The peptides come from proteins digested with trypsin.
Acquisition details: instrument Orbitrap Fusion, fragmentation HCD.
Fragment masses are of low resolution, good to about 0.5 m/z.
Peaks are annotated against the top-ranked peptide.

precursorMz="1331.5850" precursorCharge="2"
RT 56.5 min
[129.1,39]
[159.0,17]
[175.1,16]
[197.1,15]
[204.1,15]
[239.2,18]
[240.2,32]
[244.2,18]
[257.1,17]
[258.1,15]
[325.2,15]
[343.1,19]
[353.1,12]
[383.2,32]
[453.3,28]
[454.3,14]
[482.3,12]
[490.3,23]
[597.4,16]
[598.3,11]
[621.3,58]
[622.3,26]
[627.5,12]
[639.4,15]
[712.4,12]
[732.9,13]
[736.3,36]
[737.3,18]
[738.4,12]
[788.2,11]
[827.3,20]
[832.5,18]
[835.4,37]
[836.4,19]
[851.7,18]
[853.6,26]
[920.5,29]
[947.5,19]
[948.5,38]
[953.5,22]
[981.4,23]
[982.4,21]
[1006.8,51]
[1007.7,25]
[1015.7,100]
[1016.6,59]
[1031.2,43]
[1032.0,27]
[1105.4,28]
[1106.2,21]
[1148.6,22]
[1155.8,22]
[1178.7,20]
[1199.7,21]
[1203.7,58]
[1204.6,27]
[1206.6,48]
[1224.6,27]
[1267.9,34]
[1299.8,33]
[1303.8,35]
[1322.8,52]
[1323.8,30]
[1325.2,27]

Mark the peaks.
{"159.0": "imm(W)", "175.1": "y1", "239.2": "b2-H2O", "240.2": "b2-NH3", "257.1": "b2", "453.3": "b4", "490.3": "y4", "621.3": "y5", "639.4": "b5", "736.3": "y6", "737.3": "y6 iso1", "835.4": "y7", "853.6": "b7", "948.5": "y8", "1105.4": "y18++", "1203.7": "y20++", "1206.6": "y10", "1267.9": "y21++", "1322.8": "precursor-H2O++"}

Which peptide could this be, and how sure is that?
KQPVWVDEDDEDEEIVDMSNNR (prob. 0.99)

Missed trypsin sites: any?
Missed cleavage count: 1; located after K1.

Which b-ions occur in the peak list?
b2, b4, b5 and b7.